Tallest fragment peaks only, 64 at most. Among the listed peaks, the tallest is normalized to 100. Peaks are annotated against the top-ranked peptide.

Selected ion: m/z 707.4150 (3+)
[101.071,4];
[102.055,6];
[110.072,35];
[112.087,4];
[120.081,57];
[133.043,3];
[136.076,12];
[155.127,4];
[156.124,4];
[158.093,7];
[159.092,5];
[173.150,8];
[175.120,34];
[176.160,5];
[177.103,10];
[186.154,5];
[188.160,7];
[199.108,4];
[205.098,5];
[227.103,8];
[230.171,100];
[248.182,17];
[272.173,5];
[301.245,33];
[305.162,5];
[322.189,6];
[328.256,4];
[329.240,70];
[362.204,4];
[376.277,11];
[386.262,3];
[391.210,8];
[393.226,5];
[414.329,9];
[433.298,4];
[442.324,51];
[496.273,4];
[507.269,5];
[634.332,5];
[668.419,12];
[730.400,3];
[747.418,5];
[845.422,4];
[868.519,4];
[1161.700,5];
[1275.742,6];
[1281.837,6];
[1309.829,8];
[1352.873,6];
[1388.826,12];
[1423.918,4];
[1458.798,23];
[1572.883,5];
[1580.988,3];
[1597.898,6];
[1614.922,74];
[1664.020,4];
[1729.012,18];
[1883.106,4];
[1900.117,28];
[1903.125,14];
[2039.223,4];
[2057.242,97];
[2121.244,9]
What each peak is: {"175.120": "y1+", "322.189": "y2+", "393.226": "y3+", "329.240": "b1+", "442.324": "b2+", "668.419": "b4+", "1309.829": "b8+", "1580.988": "b11+", "158.093": "y1-NH3+", "305.162": "y2-NH3+", "634.332": "y6-CH4SO+", "747.418": "y7-CH4SO+", "1161.700": "y9-CH4SO+", "1275.742": "y10-CH4SO+", "1388.826": "y11-CH4SO+", "1614.922": "y13-CH4SO+", "1664.020": "b12-CH4SO+", "301.245": "a1+", "414.329": "a2+", "1281.837": "a8+", "102.055": "Imm-E", "112.087": "Imm-R-NH3", "120.081": "Imm-F", "230.171": "whole tag"}
Match: (+229.16)-VIPELNGK(+229.16)LTGM(+15.99)AFR (confidence 99%)
Modifications: a TMT 6/10/11-plex tag on the N-terminus, a TMT 6/10/11-plex tag on K8 and oxidation on M12
Chemical formula: C90[13C]8H164N22[15N]2O25S
Error: +0.1 ppm
Bond coverage: 8 of 14
Protein match: Glyceraldehyde-3-phosphate dehydrogenase (GAPDH, P04406)
Position in protein: 220-234
Protein's organism: Homo sapiens

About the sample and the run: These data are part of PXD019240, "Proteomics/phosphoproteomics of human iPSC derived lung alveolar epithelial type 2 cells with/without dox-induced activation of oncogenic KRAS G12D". Sample origin: Homo sapiens. The sample: strain: iPSC line with NKX2-1 GFP and SFTPC tdTomato reporters; material: iPSC-derived alveolar epithelial type 2 cells; genotype: doxycycline-inducible KRAS G12D in AAVS1; extract: whole proteome; tmt mix: doxycycline vs vehicle. Proteolytic enzyme: trypsin. The spectra were recorded on Q Exactive HF-X. Where isotope peaks gave a fragment's charge, it was converted to its singly charged m/z.